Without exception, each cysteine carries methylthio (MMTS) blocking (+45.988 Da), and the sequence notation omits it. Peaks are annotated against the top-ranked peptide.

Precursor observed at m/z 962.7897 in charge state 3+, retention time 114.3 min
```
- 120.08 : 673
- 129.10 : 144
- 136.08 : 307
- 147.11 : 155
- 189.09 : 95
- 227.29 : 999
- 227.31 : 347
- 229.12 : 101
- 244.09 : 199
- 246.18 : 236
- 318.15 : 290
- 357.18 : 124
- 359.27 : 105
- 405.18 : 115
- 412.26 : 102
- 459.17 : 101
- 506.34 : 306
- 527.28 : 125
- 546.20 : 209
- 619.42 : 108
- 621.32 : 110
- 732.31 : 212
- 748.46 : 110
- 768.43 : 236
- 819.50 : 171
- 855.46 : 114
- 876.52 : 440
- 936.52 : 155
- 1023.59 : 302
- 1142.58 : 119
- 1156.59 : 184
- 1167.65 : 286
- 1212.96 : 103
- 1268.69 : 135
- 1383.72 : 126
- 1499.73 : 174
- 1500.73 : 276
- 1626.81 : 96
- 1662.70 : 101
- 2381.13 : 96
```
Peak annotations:
* 120.08 = imm(F)
* 129.10 = y1-H2O
* 136.08 = imm(Y)
* 147.11 = y1
* 189.09 = b2
* 229.12 = internal LD
* 244.09 = internal NE
* 246.18 = y2
* 318.15 = b3-H2O
* 357.18 = internal LDQ
* 359.27 = y3
* 405.18 = internal FGAE
* 506.34 = y4
* 619.42 = y5
* 748.46 = y6
* 819.50 = y7
* 876.52 = y8
* 1023.59 = y9
* 1167.65 = y11
* 1268.69 = y12
* 1383.72 = y13
* 1626.81 = y15
Plausible peptides: {"STFYNANEGYLDQDTGSFGAEIFIVK": "99%"}
Molecular formula: C131H188N30O44
Precursor mass error: +2.7 ppm
Matched intensity: 55%
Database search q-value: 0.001
Order not shown by the fragments: S1-T2, F3-L11, D12-Q13, G16-S17

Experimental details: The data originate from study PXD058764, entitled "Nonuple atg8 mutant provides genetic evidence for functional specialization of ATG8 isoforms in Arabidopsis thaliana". The sample analysed here came from Arabidopsis thaliana. Sample conditions: strain: Col-0; material: seedlings, 7-day-old; extract: streptavidin pull-down of biotinylated proteins, on-bead trypsin digest. Protein digestion was performed with trypsin. MS instrument: Orbitrap Exploris 480 | fragmentation: HCD.